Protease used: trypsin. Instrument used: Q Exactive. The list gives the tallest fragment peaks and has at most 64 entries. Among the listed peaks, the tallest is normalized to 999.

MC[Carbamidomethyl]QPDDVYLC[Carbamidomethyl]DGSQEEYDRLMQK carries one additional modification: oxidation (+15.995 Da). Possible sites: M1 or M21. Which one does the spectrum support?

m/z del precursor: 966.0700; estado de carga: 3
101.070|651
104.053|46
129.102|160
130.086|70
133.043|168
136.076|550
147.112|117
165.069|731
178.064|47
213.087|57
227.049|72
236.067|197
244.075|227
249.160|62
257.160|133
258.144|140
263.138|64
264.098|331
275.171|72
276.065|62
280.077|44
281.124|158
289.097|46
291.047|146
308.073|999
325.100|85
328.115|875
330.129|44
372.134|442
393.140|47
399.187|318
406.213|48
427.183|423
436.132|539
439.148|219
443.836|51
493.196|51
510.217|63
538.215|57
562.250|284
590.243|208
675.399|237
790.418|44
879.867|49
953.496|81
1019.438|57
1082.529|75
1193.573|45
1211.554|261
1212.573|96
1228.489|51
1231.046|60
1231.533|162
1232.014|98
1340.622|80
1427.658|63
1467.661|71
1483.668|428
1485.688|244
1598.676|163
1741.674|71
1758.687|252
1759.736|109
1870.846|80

Site = M1; peptide = M[Oxidation]C[Carbamidomethyl]QPDDVYLC[Carbamidomethyl]DGSQEEYDRLMQK. Ion(s) b2 at 308.073, b3 at 436.132 and y12 at 1483.668: match for M1, no match for M21.

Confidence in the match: firm
Marked peaks: 101.070 (Q immonium); 104.053 (M immonium); 129.102 (y1-18); 130.086 (y1-17); 133.043 (C(cam) immonium); 136.076 (Y immonium); 147.112 (y1); 244.075 (b2-64); 257.160 (y2-18); 258.144 (y2-17); 275.171 (y2); 280.077 (a2); 308.073 (b2); 328.115 (internal PDD); 330.129 (internal DDV); 372.134 (b3-64); 406.213 (y3); 427.183 (internal PDDV); 436.132 (b3); 493.196 (internal DDVY); 590.243 (internal PDDVY); 675.399 (y5); 790.418 (y6); 879.867 (y14^2); 953.496 (y7); 1082.529 (y8); 1193.573 (y9-18); 1211.554 (y9); 1231.046 (y20^2); 1483.668 (y12)